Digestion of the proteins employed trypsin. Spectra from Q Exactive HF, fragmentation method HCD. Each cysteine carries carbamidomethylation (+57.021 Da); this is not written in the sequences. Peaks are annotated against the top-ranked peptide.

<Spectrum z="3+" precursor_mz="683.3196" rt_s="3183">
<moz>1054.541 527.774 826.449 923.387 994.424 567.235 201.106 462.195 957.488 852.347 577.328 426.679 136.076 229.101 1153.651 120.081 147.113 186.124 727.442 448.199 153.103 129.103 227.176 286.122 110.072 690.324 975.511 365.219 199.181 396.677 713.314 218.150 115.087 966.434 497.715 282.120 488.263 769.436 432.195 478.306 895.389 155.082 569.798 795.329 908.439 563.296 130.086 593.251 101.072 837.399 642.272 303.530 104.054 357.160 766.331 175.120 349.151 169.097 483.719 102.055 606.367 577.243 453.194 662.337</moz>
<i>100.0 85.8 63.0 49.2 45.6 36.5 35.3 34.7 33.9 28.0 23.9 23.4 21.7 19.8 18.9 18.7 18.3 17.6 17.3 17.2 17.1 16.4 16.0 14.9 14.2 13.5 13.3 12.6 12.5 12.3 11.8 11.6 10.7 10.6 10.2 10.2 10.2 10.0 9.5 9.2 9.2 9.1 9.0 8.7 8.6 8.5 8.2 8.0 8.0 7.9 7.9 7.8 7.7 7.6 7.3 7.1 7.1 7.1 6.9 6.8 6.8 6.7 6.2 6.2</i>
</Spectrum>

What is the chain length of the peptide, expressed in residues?
Residues: 20.

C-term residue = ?
K (lysine).

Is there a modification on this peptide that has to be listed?
Nope.

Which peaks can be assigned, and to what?
mz,ion
101.072,imm(Q)
104.054,imm(M)
110.072,imm(H)
120.081,imm(F)
129.103,y1-H2O
130.086,y1-NH3
136.076,imm(Y)
147.113,y1
155.082,internal PG
169.097,internal AP
201.106,internal MP-CO
218.150,y2
229.101,internal MP
282.120,b3
286.122,internal PGM
349.151,internal GYQ
357.160,internal PMGA
365.219,y3
426.679,b9++
453.194,b10-H2O++
462.195,b10++
478.306,y4
497.715,b11++
527.774,y9++
563.296,y10++
567.235,b6
577.243,internal PMGYQ
606.367,y5
795.329,b8
826.449,y7
852.347,b9
895.389,a10
923.387,b10
957.488,y8
966.434,a11
994.424,b11
1054.541,y9

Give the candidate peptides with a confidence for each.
{"SGHPGMPMGAAPMGYQLFAK": 0.90}

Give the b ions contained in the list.
b3, b6, b8, b9, b10 and b11.

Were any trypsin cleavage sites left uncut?
No, none.